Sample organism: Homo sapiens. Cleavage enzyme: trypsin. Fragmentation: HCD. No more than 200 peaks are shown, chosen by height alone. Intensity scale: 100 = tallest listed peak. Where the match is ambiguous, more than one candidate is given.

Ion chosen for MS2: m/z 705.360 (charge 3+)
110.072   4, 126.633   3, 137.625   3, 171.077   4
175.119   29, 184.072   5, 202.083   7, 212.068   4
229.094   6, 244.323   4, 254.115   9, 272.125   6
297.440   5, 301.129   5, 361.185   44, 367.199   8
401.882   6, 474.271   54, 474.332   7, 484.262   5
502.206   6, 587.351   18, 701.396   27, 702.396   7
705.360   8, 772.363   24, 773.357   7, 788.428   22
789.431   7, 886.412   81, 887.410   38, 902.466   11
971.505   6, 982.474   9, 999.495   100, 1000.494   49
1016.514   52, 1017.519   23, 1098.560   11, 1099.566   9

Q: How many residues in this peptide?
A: It contains 19 residues.

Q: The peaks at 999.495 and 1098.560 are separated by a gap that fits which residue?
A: The distance between the peaks is 99.065, which fits the residue mass of valine (V), 99.068.

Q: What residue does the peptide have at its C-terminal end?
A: That is arginine (R).

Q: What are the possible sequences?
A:
  [Acetyl]-GATLSHYNIVNNSNILGER | 99%

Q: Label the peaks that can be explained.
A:
110.072	Imm-H
171.077	b2
175.119	y1
184.072	int(NS-H2O)
202.083	int(NS)
229.094	int(NN)
254.115	b3-H2O
272.125	b3
301.129	int(HY)
361.185	y3
367.199	b4-H2O
474.271	y4
502.206	int(SHYN)
587.351	y5
701.396	y6
702.396	y6 isotope
705.360	parent+++
772.363	b7
788.428	y7
789.431	y7 isotope
886.412	b8
887.410	b8 isotope
902.466	y8
982.474	b9-NH3
999.495	b9
1000.494	b9 isotope
1016.514	y9
1017.519	y9 isotope
1098.560	b10
1099.566	b10 isotope

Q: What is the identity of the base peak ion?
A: The identity of the m/z 999.495 peak is b9: the first 9 residues (GATLSHYNI), charge 1+.

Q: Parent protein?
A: Medium-chain acyl-CoA ligase ACSF2, mitochondrial (ACSF2, Q96CM8), residues 272 to 290.